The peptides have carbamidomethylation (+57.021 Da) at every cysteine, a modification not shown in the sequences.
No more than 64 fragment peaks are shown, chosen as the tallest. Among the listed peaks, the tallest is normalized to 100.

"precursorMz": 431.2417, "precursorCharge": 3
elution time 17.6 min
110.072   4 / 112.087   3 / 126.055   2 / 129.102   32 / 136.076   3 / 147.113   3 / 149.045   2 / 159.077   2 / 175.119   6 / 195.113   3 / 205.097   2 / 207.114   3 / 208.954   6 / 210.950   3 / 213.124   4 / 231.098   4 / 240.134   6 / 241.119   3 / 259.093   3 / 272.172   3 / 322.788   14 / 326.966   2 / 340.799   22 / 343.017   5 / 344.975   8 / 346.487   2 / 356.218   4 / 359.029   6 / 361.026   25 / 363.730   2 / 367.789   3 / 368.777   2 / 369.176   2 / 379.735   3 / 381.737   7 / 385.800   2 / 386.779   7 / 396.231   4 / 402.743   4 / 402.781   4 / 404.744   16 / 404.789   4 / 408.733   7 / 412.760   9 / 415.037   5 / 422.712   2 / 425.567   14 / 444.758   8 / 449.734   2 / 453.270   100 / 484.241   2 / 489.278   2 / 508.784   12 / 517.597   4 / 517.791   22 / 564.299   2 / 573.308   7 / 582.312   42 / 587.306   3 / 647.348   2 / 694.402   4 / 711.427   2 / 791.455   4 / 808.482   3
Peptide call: KEEPPPSRVPR (very high)
Mods: none | Mass error: -0.9 ppm | Matched intensity: 55% | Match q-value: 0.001 | Protein match: Arf-GAP with Rho-GAP domain, ANK repeat and PH domain-containing protein 1 (ARAP1, Q96P48) | Location: 249-259 | Species: Homo sapiens
Matched peaks:
112.087  R-NH3 immonium
175.119  y1
195.113  int. PP
231.098  int. EE-CO
240.134  b2-H2O
241.119  b2-NH3
259.093  int. EE
272.172  y2
356.218  y6++
369.176  b3-H2O
396.231  y7-NH3++
404.744  y7++
425.567  parent-NH3+++
444.758  y8-NH3++
453.270  y8++
484.241  b4
508.784  y9-H2O++
517.791  y9++
573.308  y10-H2O++
582.312  y10++
694.402  y6-NH3
711.427  y6
791.455  y7-NH3
808.482  y7

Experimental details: Sample organism: Homo sapiens. The sample: material: B cell receptor immunoglobulin (gel band); isotype: IgG. Digested with trypsin. Mass spectrometer used: Orbitrap Exploris 480.